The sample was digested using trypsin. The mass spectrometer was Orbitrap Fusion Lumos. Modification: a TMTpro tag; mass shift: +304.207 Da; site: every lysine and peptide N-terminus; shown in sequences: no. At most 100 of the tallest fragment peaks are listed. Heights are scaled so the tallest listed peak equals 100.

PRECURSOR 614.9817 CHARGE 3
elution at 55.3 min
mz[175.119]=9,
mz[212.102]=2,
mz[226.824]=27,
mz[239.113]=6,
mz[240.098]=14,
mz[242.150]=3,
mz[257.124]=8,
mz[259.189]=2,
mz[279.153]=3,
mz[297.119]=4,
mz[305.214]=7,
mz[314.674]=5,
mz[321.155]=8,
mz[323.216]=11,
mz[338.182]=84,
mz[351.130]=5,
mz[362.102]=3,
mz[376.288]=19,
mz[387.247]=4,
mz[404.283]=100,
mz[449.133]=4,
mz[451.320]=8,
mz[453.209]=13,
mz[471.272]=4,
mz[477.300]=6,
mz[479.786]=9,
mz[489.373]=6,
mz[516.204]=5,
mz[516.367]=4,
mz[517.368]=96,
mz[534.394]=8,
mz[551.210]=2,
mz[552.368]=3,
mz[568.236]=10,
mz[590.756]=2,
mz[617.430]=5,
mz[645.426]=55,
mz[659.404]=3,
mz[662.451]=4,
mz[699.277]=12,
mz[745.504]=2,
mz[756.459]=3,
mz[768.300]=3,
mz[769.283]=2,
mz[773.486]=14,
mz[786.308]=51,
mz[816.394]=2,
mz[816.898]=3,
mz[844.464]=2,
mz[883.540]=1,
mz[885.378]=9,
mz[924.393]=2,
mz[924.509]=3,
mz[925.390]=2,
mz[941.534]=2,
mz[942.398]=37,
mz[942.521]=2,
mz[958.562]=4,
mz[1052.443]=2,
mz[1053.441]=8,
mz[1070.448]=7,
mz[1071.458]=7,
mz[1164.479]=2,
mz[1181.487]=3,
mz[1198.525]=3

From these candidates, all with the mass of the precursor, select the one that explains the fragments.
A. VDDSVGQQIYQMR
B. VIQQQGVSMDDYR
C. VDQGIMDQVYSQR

B

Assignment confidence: almost certain, 99%
Assigned peaks: 175.12 -> y1 | 338.18 -> y2 | 453.21 -> y3 | 568.24 -> y4 | 699.28 -> y5 | 786.31 -> y6 | 885.38 -> y7 | 942.40 -> y8 | 1070.45 -> y9 | 1198.53 -> y10 | 404.28 -> b1 | 517.37 -> b2 | 645.43 -> b3 | 773.49 -> b4 | 958.56 -> b6 | 321.16 -> y2-NH3 | 551.21 -> y4-NH3 | 768.30 -> y6-H2O | 769.28 -> y6-NH3 | 924.39 -> y8-H2O | 1052.44 -> y9-H2O | 1053.44 -> y9-NH3 | 1181.49 -> y10-NH3 | 590.76 -> y10-H2O(2+) | 756.46 -> b4-NH3 | 883.54 -> b5-H2O | 941.53 -> b6-NH3 | 376.29 -> a1 | 489.37 -> a2 | 617.43 -> a3 | 242.15 -> int(IQ) | 257.12 -> int(QQ) | 362.10 -> int(MDD) | 449.13 -> int(SMDD) | 305.21 -> intact tag | 925.39 -> y8-H2O M+1 | 1071.46 -> y9 M+1